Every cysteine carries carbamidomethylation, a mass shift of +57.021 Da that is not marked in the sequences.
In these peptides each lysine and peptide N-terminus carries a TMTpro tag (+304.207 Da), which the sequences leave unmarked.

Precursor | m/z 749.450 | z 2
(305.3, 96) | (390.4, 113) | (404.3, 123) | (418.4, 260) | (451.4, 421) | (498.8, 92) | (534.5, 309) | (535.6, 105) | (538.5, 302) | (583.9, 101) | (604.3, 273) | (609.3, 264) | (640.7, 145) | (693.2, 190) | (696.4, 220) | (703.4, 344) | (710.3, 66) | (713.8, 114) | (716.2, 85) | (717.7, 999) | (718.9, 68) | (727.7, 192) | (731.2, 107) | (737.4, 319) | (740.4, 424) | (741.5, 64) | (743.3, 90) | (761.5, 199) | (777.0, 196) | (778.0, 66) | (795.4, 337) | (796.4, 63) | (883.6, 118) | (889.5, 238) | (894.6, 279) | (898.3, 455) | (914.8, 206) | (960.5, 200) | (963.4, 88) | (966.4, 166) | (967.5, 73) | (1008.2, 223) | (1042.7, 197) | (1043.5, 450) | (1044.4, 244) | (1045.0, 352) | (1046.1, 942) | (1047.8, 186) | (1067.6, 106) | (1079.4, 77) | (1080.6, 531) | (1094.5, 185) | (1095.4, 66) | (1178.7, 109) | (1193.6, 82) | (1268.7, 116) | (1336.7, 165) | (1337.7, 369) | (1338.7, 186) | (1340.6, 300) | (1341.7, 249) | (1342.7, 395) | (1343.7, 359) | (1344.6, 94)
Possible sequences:
1. IGEVWASK, near certain, 99%
Elemental formula: C57[13C]14H114N12[15N]4O18; Calculated monoisotopic mass: 1496.8848 Da; Protein's organism: Homo sapiens
Identified fragments:
(305.3, 96) <?> | (390.4, 113) <a1> | (404.3, 123) <?> | (418.4, 260) <b1> | (451.4, 421) <y1> | (498.8, 92) <?> | (534.5, 309) <?> | (535.6, 105) <?> | (538.5, 302) <y2> | (583.9, 101) <?> | (604.3, 273) <b3> | (609.3, 264) <y3> | (640.7, 145) <?> | (693.2, 190) <?> | (696.4, 220) <?> | (703.4, 344) <b4> | (710.3, 66) <?> | (713.8, 114) <?> | (716.2, 85) <?> | (717.7, 999) <?> | (718.9, 68) <?> | (727.7, 192) <?> | (731.2, 107) <?> | (737.4, 319) <?> | (740.4, 424) <prec-H2O++> | (741.5, 64) <?> | (743.3, 90) <?> | (761.5, 199) <?> | (777.0, 196) <?> | (778.0, 66) <?> | (795.4, 337) <y4> | (796.4, 63) <y4 13C> | (883.6, 118) <?> | (889.5, 238) <b5> | (894.6, 279) <y5> | (898.3, 455) <?> | (914.8, 206) <?> | (960.5, 200) <b6> | (963.4, 88) <?> | (966.4, 166) <?> | (967.5, 73) <?> | (1008.2, 223) <?> | (1042.7, 197) <?> | (1043.5, 450) <?> | (1044.4, 244) <?> | (1045.0, 352) <?> | (1046.1, 942) <?> | (1047.8, 186) <?> | (1067.6, 106) <?> | (1079.4, 77) <?> | (1080.6, 531) <y7> | (1094.5, 185) <?> | (1095.4, 66) <?> | (1178.7, 109) <?> | (1193.6, 82) <?> | (1268.7, 116) <?> | (1336.7, 165) <?> | (1337.7, 369) <?> | (1338.7, 186) <?> | (1340.6, 300) <?> | (1341.7, 249) <?> | (1342.7, 395) <?> | (1343.7, 359) <?> | (1344.6, 94) <?>

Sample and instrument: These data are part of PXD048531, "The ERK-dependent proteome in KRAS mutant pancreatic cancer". The sample was prepared from Homo sapiens. Sample conditions: material: cultured cells; health: pancreatic ductal adenocarcinoma (KRAS mutant); extract: total peptides (global proteome); multiplexed conditions: SCH772984 1 uM vs vehicle (DMSO), 1 h and 24 h; fraction: 16. The protease used was trypsin. Recorded with CID fragmentation (instrument: Orbitrap Fusion Lumos). Expect fragment mass errors of up to 0.5 m/z.